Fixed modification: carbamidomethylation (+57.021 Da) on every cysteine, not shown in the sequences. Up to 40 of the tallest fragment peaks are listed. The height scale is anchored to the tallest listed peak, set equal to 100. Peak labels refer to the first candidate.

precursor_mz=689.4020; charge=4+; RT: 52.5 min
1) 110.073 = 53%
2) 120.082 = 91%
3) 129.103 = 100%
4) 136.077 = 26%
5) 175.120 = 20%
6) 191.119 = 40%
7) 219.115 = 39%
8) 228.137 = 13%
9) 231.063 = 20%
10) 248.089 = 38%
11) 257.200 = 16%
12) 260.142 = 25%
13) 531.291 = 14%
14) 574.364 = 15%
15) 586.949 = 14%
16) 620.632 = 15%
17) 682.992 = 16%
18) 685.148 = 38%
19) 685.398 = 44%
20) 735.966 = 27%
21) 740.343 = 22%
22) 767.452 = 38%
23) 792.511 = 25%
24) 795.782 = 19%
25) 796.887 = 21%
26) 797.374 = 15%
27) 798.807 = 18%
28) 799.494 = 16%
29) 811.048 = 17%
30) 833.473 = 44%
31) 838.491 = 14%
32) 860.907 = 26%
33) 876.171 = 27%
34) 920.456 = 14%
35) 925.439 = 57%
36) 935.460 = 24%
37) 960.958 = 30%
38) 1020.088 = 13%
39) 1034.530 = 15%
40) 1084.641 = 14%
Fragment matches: 248.089: y2 | 935.460: y8 | 1034.530: y9 | 795.782: y20^3 | 833.473: y21^3 | 876.171: y22^3 | 257.200: b2 | 129.103: b2^2 | 735.966: b12^2 | 792.511: b13^2 | 574.364: b14^3 | 798.807: b20^3 | 231.063: y2-NH3 | 685.148: parent-NH3^4 | 228.137: int VQ | 110.073: imm. H | 136.077: imm. Y | 685.398: parent-NH3^4 iso1
Candidate: KKLLSYIQRLVQIHVDTMKVIND
Confidence: 90%
PTMs: none | Formula: C124H212N34O34S | Calculated monoisotopic mass: 2753.5626 Da | Precursor error: +5.9 ppm | Explained intensity: 50% | Protein's organism: Homo sapiens

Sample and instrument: The sample originates from Homo sapiens. Fragmentation technique: HCD.